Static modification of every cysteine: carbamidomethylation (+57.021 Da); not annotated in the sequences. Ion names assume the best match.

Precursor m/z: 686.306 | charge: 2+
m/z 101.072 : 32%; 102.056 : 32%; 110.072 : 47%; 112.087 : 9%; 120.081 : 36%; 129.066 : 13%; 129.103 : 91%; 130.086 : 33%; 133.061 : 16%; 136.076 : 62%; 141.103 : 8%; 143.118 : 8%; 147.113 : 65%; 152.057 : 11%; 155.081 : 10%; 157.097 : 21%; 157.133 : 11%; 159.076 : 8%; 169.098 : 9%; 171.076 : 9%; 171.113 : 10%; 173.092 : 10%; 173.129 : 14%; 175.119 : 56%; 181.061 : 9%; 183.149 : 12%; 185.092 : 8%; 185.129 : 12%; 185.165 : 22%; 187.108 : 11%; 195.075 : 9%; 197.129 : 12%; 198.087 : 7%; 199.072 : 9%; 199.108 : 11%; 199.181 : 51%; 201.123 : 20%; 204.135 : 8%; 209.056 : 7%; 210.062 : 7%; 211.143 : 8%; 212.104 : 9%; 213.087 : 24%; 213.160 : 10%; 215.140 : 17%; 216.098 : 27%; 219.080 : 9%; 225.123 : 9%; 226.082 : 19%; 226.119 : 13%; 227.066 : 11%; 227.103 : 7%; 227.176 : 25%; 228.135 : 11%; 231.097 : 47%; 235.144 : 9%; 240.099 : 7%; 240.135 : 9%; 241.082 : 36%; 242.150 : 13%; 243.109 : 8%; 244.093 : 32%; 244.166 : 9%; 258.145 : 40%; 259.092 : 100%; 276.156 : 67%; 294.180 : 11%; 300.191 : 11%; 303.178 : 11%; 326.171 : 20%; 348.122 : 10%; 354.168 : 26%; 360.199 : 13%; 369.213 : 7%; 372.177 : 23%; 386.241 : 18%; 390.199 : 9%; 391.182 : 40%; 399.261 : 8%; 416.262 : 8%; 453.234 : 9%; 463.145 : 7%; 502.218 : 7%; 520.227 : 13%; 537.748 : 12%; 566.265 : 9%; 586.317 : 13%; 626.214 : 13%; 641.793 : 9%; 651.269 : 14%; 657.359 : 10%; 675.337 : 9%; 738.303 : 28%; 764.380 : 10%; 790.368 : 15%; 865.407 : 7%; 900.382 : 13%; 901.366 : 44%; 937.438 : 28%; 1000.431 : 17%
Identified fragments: 102.056: a1, 129.103: y1-H2O, 130.086: y1-NH3, 136.076: imm Y, 147.113: y1, 231.097: a2, 241.082: b2-H2O, 258.145: y2-H2O, 259.092: b2, 276.156: y2, 348.122: internal-SME, 354.168: b3-H2O, 372.177: b3, 391.182: y3, 453.234: b4-H2O, 502.218: y4-H2O, 520.227: y4, 651.269: y5, 738.303: y6, 901.366: y7, 1000.431: y8
Top candidate: EEIVYSMEN(deam)EK (prob. 99%)
PTMs: deamidation on N9
Molecular formula: C58H90N12O24S
Calculated monoisotopic mass: 1370.5912 Da
Bond coverage: 9 of 10
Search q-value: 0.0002
Measured neutral mass: 1370.597 Da
Order not fixed by the main ion series: none

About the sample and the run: Species in the dataset: Caenorhabditis elegans and Homo sapiens. Peptides were produced with trypsin as the protease. Which instrument and fragmentation? Q Exactive HF and HCD.